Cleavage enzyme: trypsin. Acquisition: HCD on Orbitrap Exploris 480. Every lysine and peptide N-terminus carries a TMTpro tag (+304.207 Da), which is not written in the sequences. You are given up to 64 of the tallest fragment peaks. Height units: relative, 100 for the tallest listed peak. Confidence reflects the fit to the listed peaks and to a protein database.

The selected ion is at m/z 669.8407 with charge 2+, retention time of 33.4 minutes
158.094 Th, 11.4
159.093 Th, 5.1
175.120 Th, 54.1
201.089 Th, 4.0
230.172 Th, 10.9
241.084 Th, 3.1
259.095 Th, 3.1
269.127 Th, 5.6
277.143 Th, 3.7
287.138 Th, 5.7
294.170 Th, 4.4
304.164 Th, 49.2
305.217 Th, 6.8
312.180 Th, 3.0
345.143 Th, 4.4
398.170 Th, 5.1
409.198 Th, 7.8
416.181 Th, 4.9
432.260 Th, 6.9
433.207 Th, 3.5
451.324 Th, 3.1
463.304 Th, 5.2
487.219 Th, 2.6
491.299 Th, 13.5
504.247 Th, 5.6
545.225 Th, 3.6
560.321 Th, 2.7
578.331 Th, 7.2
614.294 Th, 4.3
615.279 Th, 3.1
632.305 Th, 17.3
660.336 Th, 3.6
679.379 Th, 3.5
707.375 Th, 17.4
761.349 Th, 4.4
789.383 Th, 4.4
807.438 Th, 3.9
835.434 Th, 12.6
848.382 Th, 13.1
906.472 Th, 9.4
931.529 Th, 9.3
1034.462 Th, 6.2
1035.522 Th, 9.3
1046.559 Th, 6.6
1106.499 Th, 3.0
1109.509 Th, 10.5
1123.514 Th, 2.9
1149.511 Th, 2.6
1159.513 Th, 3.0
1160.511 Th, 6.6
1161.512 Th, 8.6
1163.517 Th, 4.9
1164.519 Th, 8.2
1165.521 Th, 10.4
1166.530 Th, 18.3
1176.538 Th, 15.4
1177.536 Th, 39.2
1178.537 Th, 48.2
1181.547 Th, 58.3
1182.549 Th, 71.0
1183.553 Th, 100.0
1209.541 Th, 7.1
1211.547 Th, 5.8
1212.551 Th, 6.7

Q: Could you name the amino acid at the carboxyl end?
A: Arginine, R.

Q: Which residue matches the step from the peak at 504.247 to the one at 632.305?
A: The peaks are 128.058 apart, matching glutamine (Q) with residue mass 128.059.

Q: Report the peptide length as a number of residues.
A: Residue count: 8.

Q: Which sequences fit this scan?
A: WSEQAEER, almost certain

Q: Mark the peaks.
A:
m/z 175.120: y1+
m/z 304.164: y2+
m/z 707.375: b3+
m/z 632.305: y5+
m/z 491.299: b1+
m/z 848.382: y7+
m/z 835.434: b4+
m/z 158.094: y1-NH3+
m/z 906.472: b5+
m/z 1035.522: b6+
m/z 578.331: b2+
m/z 305.217: intact tag
m/z 287.138: y2-NH3+
m/z 504.247: y4+
m/z 463.304: a1+
m/z 159.093: immonium W
m/z 416.181: y3-NH3+
m/z 761.349: y6+
m/z 345.143: internal SEQ
m/z 614.294: y5-H2O+
m/z 807.438: a4+
m/z 679.379: a3+
m/z 433.207: y3+
m/z 615.279: y5-NH3+
m/z 560.321: b2-H2O+
m/z 487.219: y4-NH3+

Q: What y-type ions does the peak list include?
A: y1, y2, y3, y4, y5, y6 and y7.

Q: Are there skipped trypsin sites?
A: There are none.